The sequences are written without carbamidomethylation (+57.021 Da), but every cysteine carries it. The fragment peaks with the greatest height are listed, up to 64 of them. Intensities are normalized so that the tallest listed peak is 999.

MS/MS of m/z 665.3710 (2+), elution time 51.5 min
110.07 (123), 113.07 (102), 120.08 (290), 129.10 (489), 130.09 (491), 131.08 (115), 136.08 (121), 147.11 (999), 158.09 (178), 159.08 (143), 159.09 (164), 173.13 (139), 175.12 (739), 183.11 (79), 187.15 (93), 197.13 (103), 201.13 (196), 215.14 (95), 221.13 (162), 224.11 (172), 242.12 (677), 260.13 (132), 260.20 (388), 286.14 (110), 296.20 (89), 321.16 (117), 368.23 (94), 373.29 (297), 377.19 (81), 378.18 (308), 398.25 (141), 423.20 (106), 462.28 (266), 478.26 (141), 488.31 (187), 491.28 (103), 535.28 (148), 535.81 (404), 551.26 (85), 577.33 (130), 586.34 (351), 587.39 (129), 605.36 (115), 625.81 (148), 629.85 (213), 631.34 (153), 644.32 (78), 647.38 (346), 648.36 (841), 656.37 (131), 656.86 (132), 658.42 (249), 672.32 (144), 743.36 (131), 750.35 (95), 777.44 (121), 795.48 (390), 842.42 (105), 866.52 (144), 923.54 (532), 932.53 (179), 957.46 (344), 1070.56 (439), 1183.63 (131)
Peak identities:
147.11 y1
260.20 y2
373.29 y3
488.31 y4
587.39 y5
658.42 y6
795.48 y7
398.25 y7 2+
866.52 y8
923.54 y9
462.28 y9 2+
535.81 y10 2+
586.34 y11 2+
629.85 y12 2+
159.08 b2
260.13 b3
672.32 b7
743.36 b8
842.42 b9
957.46 b10
1183.63 b12
129.10 y1-H2O
130.09 y1-NH3
577.33 y11-H2O 2+
242.12 b3-H2O
131.08 a2
644.32 a7
656.37 p-H2O 2+
656.86 p-NH3 2+
286.14 internal-AVD
377.19 internal-TFGA
423.20 internal-HAVD
110.07 imm H
120.08 imm F
Interpretation: ASTFGAHAVDLLK (prob. 99%)
Molecular formula: C60H96N16O18
Precursor error: +14.0 ppm
Matched intensity: 60%
Bond coverage: 12 of 12
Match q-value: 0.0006
Protein match: ATP-dependent 6-phosphofructokinase (pfkA, A0A2R8A0G9)
Protein positions: 264-276
Termini: one end was not made by the enzyme
Residues whose order the peaks leave open: none

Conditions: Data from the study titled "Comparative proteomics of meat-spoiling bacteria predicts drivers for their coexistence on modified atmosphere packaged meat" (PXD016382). Experimental condition: material: bacterial cells; medium: meat simulation medium; time: exponential growth phase. Proteins were cut into peptides with trypsin. MS instrument: Q Exactive HF-X | fragmentation: HCD.